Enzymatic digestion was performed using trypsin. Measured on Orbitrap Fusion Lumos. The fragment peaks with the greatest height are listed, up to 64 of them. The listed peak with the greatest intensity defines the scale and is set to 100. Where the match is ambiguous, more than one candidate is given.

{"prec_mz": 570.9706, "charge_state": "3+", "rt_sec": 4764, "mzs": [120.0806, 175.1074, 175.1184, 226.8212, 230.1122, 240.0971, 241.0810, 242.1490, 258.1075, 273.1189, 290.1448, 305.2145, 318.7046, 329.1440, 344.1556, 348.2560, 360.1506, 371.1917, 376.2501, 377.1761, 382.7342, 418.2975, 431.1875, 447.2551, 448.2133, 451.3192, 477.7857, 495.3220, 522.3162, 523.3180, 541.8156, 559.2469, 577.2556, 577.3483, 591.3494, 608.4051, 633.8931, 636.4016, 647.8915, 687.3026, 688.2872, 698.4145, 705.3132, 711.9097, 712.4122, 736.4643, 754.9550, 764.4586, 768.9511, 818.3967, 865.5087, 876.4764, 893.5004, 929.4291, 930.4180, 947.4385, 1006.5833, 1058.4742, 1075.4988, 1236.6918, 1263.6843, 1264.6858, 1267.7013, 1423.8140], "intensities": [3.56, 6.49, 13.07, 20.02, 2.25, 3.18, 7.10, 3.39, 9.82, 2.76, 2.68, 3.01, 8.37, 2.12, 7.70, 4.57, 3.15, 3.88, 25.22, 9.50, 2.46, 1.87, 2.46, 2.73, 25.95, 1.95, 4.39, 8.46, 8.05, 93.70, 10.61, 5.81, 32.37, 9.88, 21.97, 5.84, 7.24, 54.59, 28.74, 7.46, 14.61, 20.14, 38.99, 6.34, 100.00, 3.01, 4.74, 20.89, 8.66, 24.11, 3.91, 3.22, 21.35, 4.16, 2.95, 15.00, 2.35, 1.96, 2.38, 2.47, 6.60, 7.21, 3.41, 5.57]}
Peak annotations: 175.1184 -> y1 +R, 290.1448 -> y2 +D, 377.1761 -> y3 +S, 448.2133 -> y4 +A, 577.2556 -> y5 +E, 705.3132 -> y6 +Q, 818.3967 -> y7 +L, 947.4385 -> y8 +E, 1075.4988 -> y9 +Q, 376.2501 -> b1 +[+304.2071]-A, 523.3180 -> b2 +F, 636.4016 -> b3 +L, 764.4586 -> b4 +Q, 893.5004 -> b5 +E, 1006.5833 -> b6 +L, 1263.6843 -> b8 +QE, 273.1189 -> y2-NH3, 360.1506 -> y3-NH3, 431.1875 -> y4-NH3, 559.2469 -> y5-H2O, 687.3026 -> y6-H2O, 688.2872 -> y6-NH3, 344.1556 -> y6-H2O^2+, 929.4291 -> y8-H2O, 930.4180 -> y8-NH3, 1058.4742 -> y9-NH3, 876.4764 -> b5-NH3, 348.2560 -> a1, 495.3220 -> a2, 608.4051 -> a3, 736.4643 -> a4, 865.5087 -> a5, 230.1122 -> int(QE-CO), 240.0971 -> int(QE-H2O), 242.1490 -> int(LQ), 258.1075 -> int(QE), 329.1440 -> int(QEA), 371.1917 -> int(LQE), 120.0806 -> immonium F, 305.2145 -> cleaved tag, 1264.6858 -> b8 iso1
What it could be:
* [+304.2071]-AFLQELQEASDR, probability 0.99
Modifications: a TMTpro tag on the N-terminus | Molecular formula: C68[13C]7H120N18[15N]2O25 | Mass error: -0.5 ppm | Bonds covered: 11 of 11 | Stretches of unproven order: none